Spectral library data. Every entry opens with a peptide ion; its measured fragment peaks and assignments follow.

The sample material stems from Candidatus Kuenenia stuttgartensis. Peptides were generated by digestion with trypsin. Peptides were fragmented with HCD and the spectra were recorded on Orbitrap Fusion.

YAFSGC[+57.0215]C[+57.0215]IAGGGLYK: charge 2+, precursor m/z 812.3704
120.0815,58.6 <Imm-F>
122.5440,11.1
122.5763,11.9
122.5975,10.5
129.1030,12.8 <y1-H2O>
130.0866,16.4 <y1-NH3>
130.1404,13.8
130.2551,10.5
136.0764,52.5 <Imm-Y>
138.3982,14.4
138.4014,11.2
138.5238,10.9
147.1136,24.4 <y1>
147.4125,11.0
147.4155,11.8
147.4712,13.6
157.4019,11.1
157.4665,12.0
160.0437,11.9
168.4455,12.2
168.5135,11.8
168.5457,11.3
168.6686,10.5
168.7617,10.5
173.4714,21.8
178.0542,51.0
180.6897,12.8
180.6938,10.8
181.0298,11.6
186.0882,20.8 <internal-AGG>
194.3193,10.9
194.3236,10.4
207.1139,69.3 <a2>
209.5654,10.7
209.6552,10.8
210.0261,28.8
226.6571,11.5
226.6627,12.4
235.1089,94.6 <b2>
244.0939,14.3
262.0580,10.6
267.7872,10.6
310.1776,22.8 <y2>
315.1316,12.2
382.1779,15.9 <b3>
409.2466,12.0
429.1746,13.0
437.2561,11.2
471.2948,12.2
480.2841,12.5 <y4>
537.3059,12.8 <y5>
594.3275,62.6 <y6>
665.3648,90.7 <y7>
778.4494,38.0 <y8>
936.5096,11.2
938.4800,63.4 <y9>
940.5590,15.1
1008.5480,14.4
1094.5784,34.0
1095.5800,54.1
1098.5117,33.2 <y10>
1155.5336,91.7 <y11>
1242.5657,100.0 <y12>
1389.6322,30.9 <y13>
Certainty: 99%

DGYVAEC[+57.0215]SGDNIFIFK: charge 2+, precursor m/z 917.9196
124.0119,11.8
124.0418,11.5
124.0672,11.7
124.0706,14.7
124.0752,13.5
129.1029,14.0 <y1-H2O>
131.6403,11.5
131.6726,12.3
131.7039,16.9
136.0764,100.0 <Imm-Y>
140.0638,20.0
149.2459,18.8
159.2759,11.7
159.2980,12.3
159.3612,16.9
159.3666,12.8
170.4711,12.6
170.5408,19.3
170.5468,13.6
173.4698,28.3
178.0542,54.4
182.8460,13.2
182.8624,14.2
182.9396,18.6
182.9461,12.3
196.6374,12.5
196.6556,11.5
196.6617,12.4
196.7413,19.8
210.0264,26.6
212.0496,12.5
212.1554,13.5
212.1659,16.4
229.4676,17.8
229.4872,11.9
248.8614,11.6
248.9876,18.5
248.9977,12.4
270.9833,16.4
271.1089,16.7
271.1196,15.2
294.1828,36.2 <y2>
296.3139,12.8
296.3264,16.7
325.0658,12.1
325.2192,15.3
336.1206,81.0 <b3>
358.3758,11.7
358.3906,12.8
358.5539,14.1
397.0984,14.2
397.2638,11.9
407.2672,14.9 <y3>
435.1893,15.7 <b4>
442.4535,12.2
442.6277,12.0
496.0254,11.9
554.3364,26.6 <y4>
781.4640,14.1 <y6>
953.5121,19.2 <y8>
1040.5455,30.2 <y9>
1200.5779,34.6 <y10>
1329.6205,30.8 <y11>
1400.6571,62.2 <y12>
Certainty: 99%

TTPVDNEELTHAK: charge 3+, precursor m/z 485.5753
123.3835,6.6
123.3861,7.3
129.1030,14.7 <y1-H2O>
130.0870,100.0 <y1-NH3>
130.9751,6.2
130.9780,6.8
131.0269,6.1
136.0764,8.3
139.2927,6.5
147.1137,10.9 <y1>
148.4216,6.9
148.4763,6.1
157.0980,36.0
158.4890,6.2
158.5511,7.3
159.0773,7.4
169.1345,77.9 <internal-PV-CO>
169.6736,7.2
173.4714,8.1
175.1087,80.0 <a2>
178.0543,15.0
181.9368,6.3
181.9973,6.3
195.7377,6.1
195.8708,6.3
197.1296,24.9 <internal-PV>
203.1038,47.0 <b2>
209.1046,8.4 <internal-HA>
210.0264,7.6
210.9765,6.3
211.0821,6.8
218.1511,16.7 <y2>
228.3043,6.5
228.3118,6.8
239.1152,9.8 <internal-TH>
247.7318,7.0
269.6548,6.5
269.7394,7.1
269.7493,6.3
294.8264,7.3
310.1524,6.7 <internal-THA>
312.1570,21.4 <internal-PVD>
323.5706,6.7
355.2108,26.7 <y3>
418.2128,7.4 <y11^3>
426.2001,12.2 <internal-PVDN>
456.2586,40.1 <y4>
518.2435,10.6
528.7542,7.8 <y9^2>
555.2436,15.6 <internal-PVDNE>
557.3570,6.8
569.3434,36.9 <y5>
578.2877,6.9 <y10^2>
626.8149,35.7 <y11^2>
684.2870,9.1 <internal-PVDNEE>
692.3438,8.1
698.3141,10.0
698.3866,23.1 <y6>
827.4300,11.8 <y7>
910.3948,7.8
941.4736,13.2 <y8>
1039.4741,7.2 <y9-NH3>
1056.5007,68.8 <y9>
1155.5687,21.2 <y10>
Certainty: 99%

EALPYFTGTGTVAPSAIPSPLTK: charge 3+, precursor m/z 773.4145
120.0815,2.9 <Imm-F>
157.0982,4.1 <internal-PS-CO>
167.0825,6.1 <internal-PS-H2O>
173.0932,6.7 <a2>
173.4724,4.0
178.0544,29.8
183.0776,6.4 <b2-H2O>
185.0932,7.2 <internal-PS>
201.0882,29.5 <b2>
210.0266,18.6
212.0223,4.3
233.1299,6.6 <internal-PY-CO>
238.1200,12.6 <internal-APS-H2O>
248.1615,5.9 <y2>
256.1307,17.2 <internal-APS>
261.1248,7.9 <internal-PY>
268.1670,2.9 <internal-VAP>
296.0461,3.1
296.1619,4.9 <b3-H2O>
314.1727,7.5 <b3>
321.6965,2.9 <y6^2>
341.2202,9.9
345.1576,3.1
363.1681,4.4
369.2154,8.7 <internal-TVAP>
395.2311,6.2 <internal-IPSP>
404.1894,3.1
408.1940,6.2 <internal-PYF>
453.7239,3.6
458.2998,26.1 <y4>
491.2309,3.8
496.2802,3.5 <internal-PSPLT>
499.2538,2.9
505.8003,14.0 <y10^2>
506.2644,5.6
509.2426,5.2 <internal-PYFT>
545.3321,5.1 <y5>
556.2798,3.6 <b5-H2O>
570.2919,3.1
624.3751,6.3 <y6-H2O>
642.3858,100.0 <y6>
649.3015,3.1
667.3124,3.2 <internal-PYFTGT>
721.3592,4.6 <b6>
755.4707,12.4 <y7>
789.3598,3.7
807.3716,16.2
825.3825,3.9
826.5076,10.1 <y8>
888.4285,2.9
906.4413,9.1
913.5410,12.9 <y9>
924.4514,3.1
977.4789,5.6
992.5817,3.9 <y10-H2O>
995.4893,5.6
1010.5938,64.0 <y10>
1081.6315,12.1 <y11>
1086.6249,17.1
1120.5372,6.0 <b11-H2O>
1121.5402,6.1 <b11-H2O iso1>
1138.5479,3.5 <b11>
1139.5513,4.2 <b11 iso1>
1220.6089,2.9
Certainty: 99%

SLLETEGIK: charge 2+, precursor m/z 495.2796
120.0815,1.9
128.1078,1.7
129.1030,4.9 <y1-H2O>
130.0870,2.0 <y1-NH3>
136.0765,2.2
143.1188,3.2 <internal-GI-CO>
147.1137,5.2 <y1>
157.1345,5.8
159.1138,1.6
160.0437,1.4
171.0774,1.6
171.1139,1.3 <internal-GI>
173.1295,100.0 <a2>
175.1200,1.7
178.0543,5.1
180.0501,3.1
185.1296,2.4
187.0725,1.5 <internal-EG>
199.1818,3.4 <internal-LL-CO>
201.1246,28.7 <b2>
203.1038,1.9 <internal-ET-CO>
213.0883,1.4 <internal-ET-H2O>
215.1403,4.8 <internal-LE-CO>
227.1766,1.4 <internal-LL>
231.0988,2.4 <internal-ET>
233.1663,1.3
234.1696,1.5
243.1352,5.2 <internal-LE>
254.1514,2.0
260.1982,2.5 <y2>
264.0538,2.5
288.1206,4.8 <internal-TEG>
314.2090,2.3 <b3>
317.2199,12.0 <y3>
342.1313,1.3
373.2102,2.6
386.2181,1.6 <y7-H2O^2>
395.2226,1.8 <y7^2>
399.1531,2.7
401.2050,2.3 <internal-TEGI>
417.1637,2.6 <internal-ETEG>
428.2524,1.8 <y4-H2O>
446.2628,5.1 <y4>
484.2427,1.3
502.2535,2.6
512.2379,3.8
530.2488,4.8
547.3110,24.3 <y5>
598.3588,1.5
615.3385,2.8
618.3605,6.0
625.3230,2.2
643.3328,2.1
646.3918,2.0
658.3443,8.8 <y6-H2O>
676.3548,36.3 <y6>
711.4439,1.3
717.4283,1.9
753.4188,1.5
758.4633,2.1
771.4289,3.0 <y7-H2O>
789.4395,80.6 <y7>
804.4617,7.8
902.5294,1.3 <y8>
Certainty: 99%